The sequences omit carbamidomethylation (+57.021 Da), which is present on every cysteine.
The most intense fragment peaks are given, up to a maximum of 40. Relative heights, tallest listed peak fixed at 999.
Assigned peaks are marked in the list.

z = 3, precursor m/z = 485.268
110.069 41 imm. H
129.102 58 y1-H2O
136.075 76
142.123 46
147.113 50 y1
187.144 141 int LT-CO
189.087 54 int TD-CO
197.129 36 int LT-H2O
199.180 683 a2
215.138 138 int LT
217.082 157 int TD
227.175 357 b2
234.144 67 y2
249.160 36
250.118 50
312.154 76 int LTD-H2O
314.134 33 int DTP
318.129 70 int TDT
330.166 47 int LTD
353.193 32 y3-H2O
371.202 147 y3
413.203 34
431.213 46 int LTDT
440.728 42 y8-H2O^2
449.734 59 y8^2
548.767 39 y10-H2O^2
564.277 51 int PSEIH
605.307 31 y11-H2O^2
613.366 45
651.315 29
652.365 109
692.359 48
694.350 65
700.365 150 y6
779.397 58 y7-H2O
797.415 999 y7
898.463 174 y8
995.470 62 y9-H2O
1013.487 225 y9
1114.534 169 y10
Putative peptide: ILLTDTPSEIHSK (confident)
Molecular formula: C64H108N16O22 | Share of listed intensity explained: 89% | Cleavages seen: 9 of 12 | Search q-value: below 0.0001 | Species: Sordaria macrospora | Order taken from the database: S8-I10

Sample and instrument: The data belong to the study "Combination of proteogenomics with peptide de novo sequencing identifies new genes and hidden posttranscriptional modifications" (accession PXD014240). Derived from Sordaria macrospora. Conditions of this sample: strain: R19027 (wild type); genotype: wild type; genome: PRJNA391581; material: mycelium; time: 7 days; medium: BMM liquid medium; method: trypsin digestion, pH 8. Digest: trypsin.